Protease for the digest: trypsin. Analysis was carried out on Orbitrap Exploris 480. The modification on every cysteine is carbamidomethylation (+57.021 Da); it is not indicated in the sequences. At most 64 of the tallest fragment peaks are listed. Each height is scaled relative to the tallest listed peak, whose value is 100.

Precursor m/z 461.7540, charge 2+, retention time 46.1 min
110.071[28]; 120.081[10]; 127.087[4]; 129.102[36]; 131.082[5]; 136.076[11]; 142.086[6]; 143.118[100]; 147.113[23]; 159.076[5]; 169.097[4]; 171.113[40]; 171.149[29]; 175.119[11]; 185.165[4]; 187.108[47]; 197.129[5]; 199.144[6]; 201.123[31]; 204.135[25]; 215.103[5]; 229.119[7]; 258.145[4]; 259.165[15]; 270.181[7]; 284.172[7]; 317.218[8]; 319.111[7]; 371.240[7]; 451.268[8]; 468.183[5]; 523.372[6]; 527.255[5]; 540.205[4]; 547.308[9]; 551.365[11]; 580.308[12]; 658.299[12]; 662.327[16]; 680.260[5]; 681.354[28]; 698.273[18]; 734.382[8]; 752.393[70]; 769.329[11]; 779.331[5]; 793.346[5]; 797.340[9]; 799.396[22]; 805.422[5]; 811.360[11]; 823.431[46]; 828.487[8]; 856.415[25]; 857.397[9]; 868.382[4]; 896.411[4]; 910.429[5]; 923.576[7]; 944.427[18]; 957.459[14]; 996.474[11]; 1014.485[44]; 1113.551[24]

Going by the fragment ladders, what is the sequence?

The precursor m/z of 461.7540 at charge 2+ translates to a neutral mass of 921.493 Da.

y series, reading in from the C-terminus, initial value water plus a proton (19.018):
y1 175.119: +156.101 = R
y3 451.268: +276.149 = a gap that may be L/I + Y (this step gives no order)
y4 580.308: +129.040 = E
y5 681.354: +101.046 = T
y6 752.393: +71.039 = A
y7 823.431: +71.038 = A
Subtracting the last y ion from MH+: 99.07 = V

Partial sequence: VAATE[gap 276.149]R.

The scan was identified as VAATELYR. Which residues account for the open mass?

276.149 = LY (calculated 276.147)
Total: 921.492 Da calculated, 921.493 Da from the precursor.

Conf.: 99%
Peaks accounted for:
136.076	Y immonium
143.118	a2
171.113	b2
175.119	y1
451.268	y3
580.308	y4
681.354	y5
734.382	y6-H2O
752.393	y6
805.422	y7-H2O
823.431	y7